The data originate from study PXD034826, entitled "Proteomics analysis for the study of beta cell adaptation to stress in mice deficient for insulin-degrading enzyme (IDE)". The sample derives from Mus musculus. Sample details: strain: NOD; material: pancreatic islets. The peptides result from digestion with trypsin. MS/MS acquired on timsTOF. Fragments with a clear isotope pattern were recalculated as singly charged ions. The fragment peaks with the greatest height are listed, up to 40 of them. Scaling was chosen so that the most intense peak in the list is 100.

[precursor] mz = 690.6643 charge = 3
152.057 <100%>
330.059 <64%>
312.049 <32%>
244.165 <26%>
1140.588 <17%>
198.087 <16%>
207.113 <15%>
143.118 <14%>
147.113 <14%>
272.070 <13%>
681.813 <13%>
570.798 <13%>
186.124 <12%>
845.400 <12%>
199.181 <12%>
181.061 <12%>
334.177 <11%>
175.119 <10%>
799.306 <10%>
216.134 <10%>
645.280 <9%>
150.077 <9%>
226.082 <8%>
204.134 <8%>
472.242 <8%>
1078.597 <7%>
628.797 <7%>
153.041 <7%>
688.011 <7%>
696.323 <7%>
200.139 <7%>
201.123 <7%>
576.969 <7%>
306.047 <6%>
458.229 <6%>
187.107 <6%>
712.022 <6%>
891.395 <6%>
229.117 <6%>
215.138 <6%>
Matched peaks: {"272.070": "b2-NH3", "472.242": "y4", "570.798": "y10++", "799.306": "b7-H2O", "1140.588": "y10"}
Sequence: QC[Carbamidomethyl]VENADLPEGEKKPIDQ
Reliability: 0.60
Close rivals: none of these (prob. 0.40)
Neutral mass: 2068.971 Da